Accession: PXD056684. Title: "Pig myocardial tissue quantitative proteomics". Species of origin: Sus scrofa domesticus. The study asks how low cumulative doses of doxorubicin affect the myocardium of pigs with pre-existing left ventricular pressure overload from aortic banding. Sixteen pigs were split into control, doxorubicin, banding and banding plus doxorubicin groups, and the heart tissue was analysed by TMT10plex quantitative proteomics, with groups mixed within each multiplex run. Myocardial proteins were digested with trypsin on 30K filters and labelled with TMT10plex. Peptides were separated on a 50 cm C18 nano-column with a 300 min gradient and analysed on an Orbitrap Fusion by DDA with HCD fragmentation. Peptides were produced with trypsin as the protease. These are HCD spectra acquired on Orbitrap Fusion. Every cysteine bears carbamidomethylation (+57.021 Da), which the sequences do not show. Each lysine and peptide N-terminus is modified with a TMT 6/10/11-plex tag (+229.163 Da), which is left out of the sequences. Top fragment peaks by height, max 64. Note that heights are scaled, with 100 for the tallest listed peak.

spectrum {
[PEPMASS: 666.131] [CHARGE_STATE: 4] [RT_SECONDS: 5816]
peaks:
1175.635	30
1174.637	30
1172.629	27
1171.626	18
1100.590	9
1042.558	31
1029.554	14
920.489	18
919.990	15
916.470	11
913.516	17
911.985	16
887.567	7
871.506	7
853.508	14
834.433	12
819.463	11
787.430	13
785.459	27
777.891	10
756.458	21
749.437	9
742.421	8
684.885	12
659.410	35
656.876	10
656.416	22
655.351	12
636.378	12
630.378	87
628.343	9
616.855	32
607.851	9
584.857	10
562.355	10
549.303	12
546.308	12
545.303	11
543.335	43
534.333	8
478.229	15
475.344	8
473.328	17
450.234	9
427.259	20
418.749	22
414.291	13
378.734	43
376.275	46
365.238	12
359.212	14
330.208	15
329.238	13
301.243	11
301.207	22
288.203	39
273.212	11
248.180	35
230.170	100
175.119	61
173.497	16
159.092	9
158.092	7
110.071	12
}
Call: KAQTPTM[Oxidation]PPGPEVPPPWK, probability 98%
Elemental formula: C115[13C]12H200N25[15N]3O31S
Intensity explained: 36%
Precursor neutral mass: 2660.495 Da
Residues the ladder does not order: K1-T4, P5-T6, P8-G10, P11-V13
Ions assigned:
* 230.170 = whole tag
* 376.275 = y1
* 378.734 = y4(2+)
* 543.335 = b6(2+)
* 659.410 = y3
* 616.855 = b7(2+)
* 418.749 = y5-NH3(2+)
* 756.458 = y4
* 427.259 = y5(2+)
* 478.229 = int PPGPE
* 330.208 = y3(2+)
* 853.508 = y5
* 562.355 = y2
* 656.876 = b8-NH3(2+)
* 159.092 = Imm-W
* 607.851 = b7-H2O(2+)
* 742.421 = b10(2+)
* 534.333 = b6-H2O(2+)
* 887.567 = b4
Probably co-isolated: ALELEQELR, 2+, precursor 665.38. Ions: y1 175.119, y2 288.203, b2 414.291, y4 545.303, b4 656.416, b5 785.459, y6 787.430, b6 913.516, y7 916.470, y8 1029.554, b7 1042.558